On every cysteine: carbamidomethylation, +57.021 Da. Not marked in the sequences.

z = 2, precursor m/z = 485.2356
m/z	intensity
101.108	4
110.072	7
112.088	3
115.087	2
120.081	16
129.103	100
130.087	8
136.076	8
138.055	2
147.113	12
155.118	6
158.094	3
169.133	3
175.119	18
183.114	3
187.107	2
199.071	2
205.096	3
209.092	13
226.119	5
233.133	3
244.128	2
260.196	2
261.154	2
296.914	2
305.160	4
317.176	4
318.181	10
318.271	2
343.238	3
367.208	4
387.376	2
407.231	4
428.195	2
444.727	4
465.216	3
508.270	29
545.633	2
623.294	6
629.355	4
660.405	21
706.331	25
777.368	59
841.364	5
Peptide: KAM(ox)DWFR, probability 99%
Error: +2.9 ppm
Share of listed intensity explained: 41%
Neutral mass: 968.457 Da
Residues whose order the peaks leave open: A2-M3, W5-F6
Peak assignments: 175.119 is y1 | 508.270 is y3 | 623.294 is y4 | 841.364 is y6 | 158.094 is y1-NH3 | 305.160 is y2-NH3 | 706.331 is y5-CH4SO | 777.368 is y6-CH4SO | 183.114 is b2-NH3 | 101.108 is a1 | 112.088 is imm. R-NH3 | 120.081 is imm. F

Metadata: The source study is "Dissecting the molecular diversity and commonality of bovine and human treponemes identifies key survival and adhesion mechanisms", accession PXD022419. Sample conditions: organism: Treponema pedis; material: cell pellet. The proteins were cleaved with trypsin. Mass spectrometer: Q Exactive.